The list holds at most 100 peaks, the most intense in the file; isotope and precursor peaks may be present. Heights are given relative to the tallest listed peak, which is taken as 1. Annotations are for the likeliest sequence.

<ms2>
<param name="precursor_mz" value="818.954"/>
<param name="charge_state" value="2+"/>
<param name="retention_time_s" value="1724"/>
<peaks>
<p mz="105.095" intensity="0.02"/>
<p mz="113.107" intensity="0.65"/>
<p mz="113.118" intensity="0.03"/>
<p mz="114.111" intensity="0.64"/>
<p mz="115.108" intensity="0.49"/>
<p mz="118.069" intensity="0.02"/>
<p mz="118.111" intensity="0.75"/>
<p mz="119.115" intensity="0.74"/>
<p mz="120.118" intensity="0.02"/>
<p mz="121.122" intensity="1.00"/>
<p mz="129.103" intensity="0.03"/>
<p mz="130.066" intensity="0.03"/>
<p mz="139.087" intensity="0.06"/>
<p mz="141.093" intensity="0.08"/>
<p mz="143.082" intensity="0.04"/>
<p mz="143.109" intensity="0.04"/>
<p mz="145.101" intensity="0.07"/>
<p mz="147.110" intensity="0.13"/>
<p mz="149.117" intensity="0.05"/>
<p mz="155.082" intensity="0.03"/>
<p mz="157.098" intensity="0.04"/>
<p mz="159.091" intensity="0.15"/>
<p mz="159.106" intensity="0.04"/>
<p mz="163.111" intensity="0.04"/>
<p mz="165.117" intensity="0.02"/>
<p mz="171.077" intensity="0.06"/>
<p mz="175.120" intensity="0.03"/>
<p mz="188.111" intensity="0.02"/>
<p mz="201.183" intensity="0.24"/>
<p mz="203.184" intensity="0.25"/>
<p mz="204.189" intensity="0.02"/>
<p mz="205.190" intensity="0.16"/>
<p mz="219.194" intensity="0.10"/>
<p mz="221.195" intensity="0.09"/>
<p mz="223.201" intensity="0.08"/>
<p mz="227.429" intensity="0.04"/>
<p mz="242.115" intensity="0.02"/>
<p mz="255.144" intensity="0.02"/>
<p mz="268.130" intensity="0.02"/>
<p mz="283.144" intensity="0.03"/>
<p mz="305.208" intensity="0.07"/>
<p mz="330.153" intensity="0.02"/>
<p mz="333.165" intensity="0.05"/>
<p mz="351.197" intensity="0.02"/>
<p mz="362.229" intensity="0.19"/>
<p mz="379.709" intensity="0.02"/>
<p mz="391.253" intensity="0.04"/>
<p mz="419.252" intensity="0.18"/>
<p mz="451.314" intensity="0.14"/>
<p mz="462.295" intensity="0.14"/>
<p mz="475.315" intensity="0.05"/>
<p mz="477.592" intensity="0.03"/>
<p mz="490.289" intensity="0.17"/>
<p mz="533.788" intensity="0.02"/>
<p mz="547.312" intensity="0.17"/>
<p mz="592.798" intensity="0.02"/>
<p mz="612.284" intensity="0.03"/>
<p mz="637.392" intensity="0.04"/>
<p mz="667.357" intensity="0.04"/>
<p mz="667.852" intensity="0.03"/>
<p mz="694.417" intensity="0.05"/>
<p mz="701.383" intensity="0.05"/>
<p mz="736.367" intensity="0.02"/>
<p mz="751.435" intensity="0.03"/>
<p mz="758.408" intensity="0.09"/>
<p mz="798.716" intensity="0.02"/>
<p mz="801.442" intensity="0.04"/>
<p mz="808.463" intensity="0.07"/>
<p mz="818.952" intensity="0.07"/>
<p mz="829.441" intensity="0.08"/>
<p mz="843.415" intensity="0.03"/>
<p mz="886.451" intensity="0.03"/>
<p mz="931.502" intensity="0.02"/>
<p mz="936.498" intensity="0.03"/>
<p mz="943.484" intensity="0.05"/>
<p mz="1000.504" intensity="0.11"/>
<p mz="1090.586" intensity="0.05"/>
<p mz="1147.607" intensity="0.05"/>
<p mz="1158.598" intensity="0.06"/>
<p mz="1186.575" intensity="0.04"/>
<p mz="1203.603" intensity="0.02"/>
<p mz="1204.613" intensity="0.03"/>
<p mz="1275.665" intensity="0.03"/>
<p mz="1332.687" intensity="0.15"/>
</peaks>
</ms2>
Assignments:
113.11  reporter
113.12  reporter
114.11  reporter
115.11  reporter
118.11  reporter
119.12  reporter
120.12  reporter
121.12  reporter
159.09  imm(W)
305.21  cleaved tag
362.23  b1
391.25  a2
419.25  b2
451.31  y1
462.30  a3
490.29  b3
547.31  b4
637.39  y2
694.42  y3
701.38  b6
751.44  y4
758.41  b7
801.44  a8
808.46  y5
818.95  p++
829.44  b8
943.48  b10
1000.50  b11
1090.59  y9
1147.61  y10
1186.58  b12
1275.67  y12
Sequence: (+304.21)-GGAGPGGAGGGWK(+304.21)
Estimated confidence: 99%
Competing matches: n/a
PTMs: an iTRAQ 8-plex tag on the N-terminus and an iTRAQ 8-plex tag on K13
Intensity explained: 71%
Bond coverage: 11 of 12
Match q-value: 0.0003
Protein: Golgi apparatus protein 1 (GLG1, A0A452E1H0)
Species: Capra hircus
Observed mass: 1635.893 Da
Residues the ladder does not order: P5-G6

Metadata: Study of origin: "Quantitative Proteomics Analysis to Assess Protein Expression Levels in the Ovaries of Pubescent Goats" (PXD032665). The sample was sourced from Capra hircus. The sample: strain: Anhui white goat; material: ovary; itraq mix: prepubertal and pubertal ovaries. Protein digestion was performed with trypsin. Instrument | Q Exactive HF.